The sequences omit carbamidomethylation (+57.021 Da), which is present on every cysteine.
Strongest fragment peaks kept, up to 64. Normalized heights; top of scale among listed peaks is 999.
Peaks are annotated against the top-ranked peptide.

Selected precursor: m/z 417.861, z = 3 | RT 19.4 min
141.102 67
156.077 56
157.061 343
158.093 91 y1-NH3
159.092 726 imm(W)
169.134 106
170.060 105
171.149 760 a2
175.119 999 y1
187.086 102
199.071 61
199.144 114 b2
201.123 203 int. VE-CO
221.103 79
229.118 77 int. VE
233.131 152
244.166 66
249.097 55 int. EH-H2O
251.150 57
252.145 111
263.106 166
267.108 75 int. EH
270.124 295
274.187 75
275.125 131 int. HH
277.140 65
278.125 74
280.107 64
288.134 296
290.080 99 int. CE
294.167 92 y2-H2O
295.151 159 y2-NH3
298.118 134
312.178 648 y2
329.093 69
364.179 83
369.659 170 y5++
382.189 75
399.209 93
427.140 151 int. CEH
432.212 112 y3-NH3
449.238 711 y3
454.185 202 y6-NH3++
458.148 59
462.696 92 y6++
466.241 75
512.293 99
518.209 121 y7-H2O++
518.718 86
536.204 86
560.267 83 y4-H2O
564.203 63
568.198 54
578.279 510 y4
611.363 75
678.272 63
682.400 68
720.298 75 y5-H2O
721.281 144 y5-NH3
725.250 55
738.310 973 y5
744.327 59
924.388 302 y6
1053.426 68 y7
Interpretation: VVEWCEHHR (0.99)
Modified residues: only the fixed ones
Chemical formula: C54H78N18O15S
Monoisotopic mass: 1250.5615 Da
Bonds covered: 7 of 8
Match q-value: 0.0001
Taxon: Madurella mycetomatis
Order not shown by the fragments: none

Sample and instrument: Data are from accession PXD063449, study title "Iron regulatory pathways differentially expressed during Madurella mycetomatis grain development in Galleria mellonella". Sample species: Madurella mycetomatis. Digestion: trypsin. MS2 spectra: HCD, acquired on Q Exactive.